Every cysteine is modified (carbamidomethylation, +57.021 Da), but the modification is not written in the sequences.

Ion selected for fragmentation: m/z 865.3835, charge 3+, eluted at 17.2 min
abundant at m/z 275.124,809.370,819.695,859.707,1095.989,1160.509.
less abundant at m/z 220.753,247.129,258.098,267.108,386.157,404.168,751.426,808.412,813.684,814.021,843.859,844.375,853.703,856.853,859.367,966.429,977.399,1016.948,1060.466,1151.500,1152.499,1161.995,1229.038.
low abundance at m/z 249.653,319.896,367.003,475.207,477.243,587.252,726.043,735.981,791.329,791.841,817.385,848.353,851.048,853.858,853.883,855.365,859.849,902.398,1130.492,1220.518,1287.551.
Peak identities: y23++ at 1160.51, b2 at 275.12, y24+++ at 819.70, y22++ at 1095.99, precursor-NH3+++ at 859.71, y16++ at 809.37, precursor-H2O+++ at 859.37, y21++ at 1060.47, b3-H2O at 386.16, y23-H2O++ at 1151.50, a2 at 247.13, y24++ at 1229.04, internal HE at 267.11, b3 at 404.17, b9 at 977.40, b18++ at 966.43, y20++ at 1016.95, b8-H2O at 844.38, y13 at 1287.55, b17++ at 902.40, b4 at 475.21, b7 at 791.33, y24-NH3++ at 1220.52, y5 at 477.24
Likeliest peptide: HHEASTQADSSRHSQSGQGESAGSR [90%]
Mods: none
Monoisotopic mass: 2593.1250 Da
Explained intensity: 72%
Bonds covered: 11 of 24
Source protein: Filaggrin (FLG, P20930)
Location: 3830-3854
Residues the ladder does not order: T6-Q7, A8-D9, S10-R12, H13-G17, G19-E20, S21-R25

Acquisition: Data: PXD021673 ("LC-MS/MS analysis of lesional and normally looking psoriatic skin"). The biological material was derived from Homo sapiens. Experimental condition: material: healthy skin; clinical group: healthy volunteer. The protease used was trypsin. These are HCD spectra acquired on Q Exactive.